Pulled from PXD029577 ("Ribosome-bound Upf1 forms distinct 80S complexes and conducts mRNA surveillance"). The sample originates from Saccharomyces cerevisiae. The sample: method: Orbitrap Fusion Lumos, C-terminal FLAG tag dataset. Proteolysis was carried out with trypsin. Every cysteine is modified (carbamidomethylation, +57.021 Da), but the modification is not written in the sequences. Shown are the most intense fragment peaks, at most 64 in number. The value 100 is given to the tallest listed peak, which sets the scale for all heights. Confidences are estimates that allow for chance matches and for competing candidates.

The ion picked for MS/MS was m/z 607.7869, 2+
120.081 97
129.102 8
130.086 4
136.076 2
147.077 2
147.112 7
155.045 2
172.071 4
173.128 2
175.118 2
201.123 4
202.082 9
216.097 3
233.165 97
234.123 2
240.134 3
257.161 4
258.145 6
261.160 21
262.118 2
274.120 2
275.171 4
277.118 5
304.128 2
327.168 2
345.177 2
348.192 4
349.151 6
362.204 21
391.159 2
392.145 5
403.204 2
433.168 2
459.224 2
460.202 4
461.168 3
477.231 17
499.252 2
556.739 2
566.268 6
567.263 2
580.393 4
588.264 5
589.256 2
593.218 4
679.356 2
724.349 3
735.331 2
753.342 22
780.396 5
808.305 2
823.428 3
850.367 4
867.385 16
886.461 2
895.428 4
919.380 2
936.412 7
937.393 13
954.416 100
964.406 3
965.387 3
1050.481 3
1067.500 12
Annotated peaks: 147.11: y1 +K; 275.17: y2 +Q; 362.20: y3 +S; 477.23: y4 +D; 753.34: y6 +FE; 867.39: y7 +N; 954.42: y8 +S; 1067.50: y9 +L; 261.16: b2 +FL; 348.19: b3 +S; 129.10: y1-H2O; 130.09: y1-NH3; 257.16: y2-H2O; 258.15: y2-NH3; 345.18: y3-NH3; 459.22: y4-H2O; 460.20: y4-NH3; 588.26: y5-H2O; 735.33: y6-H2O; 936.41: y8-H2O; 937.39: y8-NH3; 1050.48: y9-NH3; 233.17: a2; 173.13: internal LS-CO; 201.12: internal LS; 202.08: internal SN; 216.10: internal SQ; 234.12: internal NF-CO; 262.12: internal NF; 277.12: internal FE; 349.15: internal SNF; 391.16: internal NFE; 392.15: internal FED; 120.08: Imm-F
Interpretation: FLSNFEDSQK
How sure: 99%
Runners-up: none close
Modifications: none
Elemental formula: C54H79N13O19
Precursor error: -1.9 ppm
Share of listed intensity explained: 86%
Backbone bonds with an ion: 8 of 9
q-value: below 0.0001
Source protein: proline--tRNA ligase (SCY_2408, A6ZSS4)
Precursor neutral mass: 1213.559 Da
Residues whose order the peaks leave open: F5-E6